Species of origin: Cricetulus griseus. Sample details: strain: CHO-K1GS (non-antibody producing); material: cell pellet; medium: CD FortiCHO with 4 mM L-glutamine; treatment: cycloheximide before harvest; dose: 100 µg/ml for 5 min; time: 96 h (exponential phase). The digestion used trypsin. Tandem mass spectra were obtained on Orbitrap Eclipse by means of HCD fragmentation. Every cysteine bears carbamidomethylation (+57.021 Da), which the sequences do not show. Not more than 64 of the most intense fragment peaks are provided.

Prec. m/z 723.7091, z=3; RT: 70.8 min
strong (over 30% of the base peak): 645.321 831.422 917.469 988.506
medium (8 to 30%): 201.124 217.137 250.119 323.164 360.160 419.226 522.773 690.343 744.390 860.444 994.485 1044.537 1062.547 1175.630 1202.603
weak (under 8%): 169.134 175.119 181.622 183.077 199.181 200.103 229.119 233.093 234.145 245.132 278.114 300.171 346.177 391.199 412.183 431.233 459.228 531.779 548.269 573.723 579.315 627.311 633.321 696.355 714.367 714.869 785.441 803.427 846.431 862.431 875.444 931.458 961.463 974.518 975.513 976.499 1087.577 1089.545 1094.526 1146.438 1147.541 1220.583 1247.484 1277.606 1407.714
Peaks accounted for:
m/z 234.145: y2 +SK
m/z 419.226: y4 +GQ
m/z 548.269: y5 +E
m/z 645.321: y6 +P
m/z 323.164: y6++
m/z 744.390: y7 +V
m/z 831.422: y8 +S
m/z 994.485: y9 +Y
m/z 278.114: b2 +NY
m/z 391.199: b3 +I
m/z 862.431: b7
m/z 975.513: b8 +L
m/z 1062.547: b9 +S
m/z 531.779: b9++
m/z 1175.630: b10 +L
m/z 627.311: y6-H2O
m/z 1044.537: b9-H2O
m/z 522.773: b9-H2O++
m/z 579.315: b10-H2O++
m/z 1407.714: b12-H2O
m/z 250.119: a2
m/z 201.124: int. LS
m/z 412.183: int. PEGQ
Assignment: NYIKVDELSLYSVPEGQSK [firm, 99%]
Calculated mass: 2168.1001 Da
Precursor error: +2.5 ppm
Matched intensity: 48%
Backbone bonds with an ion: 12 of 18
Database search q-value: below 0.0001
Protein match: MICOS complex subunit (Apoo, A0A9J7K228)
Protein positions: 78-96
Precursor neutral mass: 2168.105 Da
Order not fixed by the main ion series: N1-Y2, K4-E7, G16-Q17, S18-K19
Further peaks fit a co-eluting peptide: LMDVAGGLGTDELR (2+, m/z 723.87): y1 175.119, b2 245.132, b3 360.160, b4 459.228, y5 633.321, y6 690.343, y7 803.427, y8 860.444, y9 917.469, y10 988.506, y11 1087.577, y12 1202.603